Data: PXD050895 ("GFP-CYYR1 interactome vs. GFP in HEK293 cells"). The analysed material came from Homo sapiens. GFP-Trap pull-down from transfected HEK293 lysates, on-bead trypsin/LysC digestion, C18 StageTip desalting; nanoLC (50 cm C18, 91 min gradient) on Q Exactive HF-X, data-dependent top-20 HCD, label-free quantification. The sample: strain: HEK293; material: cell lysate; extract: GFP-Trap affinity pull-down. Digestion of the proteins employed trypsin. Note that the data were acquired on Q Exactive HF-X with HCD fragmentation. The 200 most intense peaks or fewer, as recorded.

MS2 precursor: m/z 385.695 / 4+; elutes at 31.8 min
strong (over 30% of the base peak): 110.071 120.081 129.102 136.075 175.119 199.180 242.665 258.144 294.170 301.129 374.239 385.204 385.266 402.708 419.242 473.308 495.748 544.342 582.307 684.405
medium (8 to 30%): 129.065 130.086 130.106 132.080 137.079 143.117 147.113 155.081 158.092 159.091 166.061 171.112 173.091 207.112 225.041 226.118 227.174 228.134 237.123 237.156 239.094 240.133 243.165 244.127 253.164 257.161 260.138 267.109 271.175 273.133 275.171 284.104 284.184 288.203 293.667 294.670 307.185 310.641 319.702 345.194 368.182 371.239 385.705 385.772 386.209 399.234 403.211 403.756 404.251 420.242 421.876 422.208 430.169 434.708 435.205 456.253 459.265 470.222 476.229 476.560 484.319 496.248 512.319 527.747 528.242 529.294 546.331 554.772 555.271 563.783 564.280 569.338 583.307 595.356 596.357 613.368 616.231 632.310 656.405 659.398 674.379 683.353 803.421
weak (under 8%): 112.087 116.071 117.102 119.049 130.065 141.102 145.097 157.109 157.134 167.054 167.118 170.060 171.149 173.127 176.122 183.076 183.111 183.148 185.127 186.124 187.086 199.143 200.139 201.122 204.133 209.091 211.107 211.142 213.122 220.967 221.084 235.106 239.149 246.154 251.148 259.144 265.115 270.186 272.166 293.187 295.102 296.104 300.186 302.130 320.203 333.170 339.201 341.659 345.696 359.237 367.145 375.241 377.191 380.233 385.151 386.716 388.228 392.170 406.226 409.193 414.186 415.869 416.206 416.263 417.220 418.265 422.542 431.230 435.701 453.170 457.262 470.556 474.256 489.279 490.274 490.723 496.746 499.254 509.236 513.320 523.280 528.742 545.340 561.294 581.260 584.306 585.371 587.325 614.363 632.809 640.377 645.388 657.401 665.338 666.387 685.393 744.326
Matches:
- LYHEADKTYMLR (99%)
Monoisotopic mass: 1538.7551 Da | Intensity explained: 22% | Cleavages seen: 10 of 11 | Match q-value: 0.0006 | Protein match: TIP41-like protein (TIPRL, O75663) | Residues: 201-212 | Taxon: Homo sapiens
What each peak is: immonium H 110.071, immonium R-17 112.087, immonium Y 136.075, immonium Y isotope 137.079, y1-18 157.109, y1-17 158.092, y1 175.119, y1 isotope 176.122, y2-17 271.175, y2 288.203, y6(2+) 406.226, y3 419.242, y3 isotope 420.242, y10(3+) 421.876, y10(3+) isotope 422.208, y10(3+) 2nd isotope 422.542, int. YHE 430.169, int. HEAD 453.170, y11(3+) 476.229, y11(3+) isotope 476.560, y8(2+) 499.254, y9-18(2+) 554.772, y9-18(2+) isotope 555.271, y9(2+) 563.783, y9(2+) isotope 564.280, y4 582.307, y4 isotope 583.307, y4 2nd isotope 584.306, y10(2+) 632.310, y10(2+) isotope 632.809, y5-18 665.338, y5 683.353
Probable second peptide in the scan: IRELTAVVQK [z=3] - y1 147.113, y2 275.171, y3 374.239, b3 399.234, y4 473.308, b4 512.319, y5 544.342, b5 613.368, y6 645.388, b6 684.405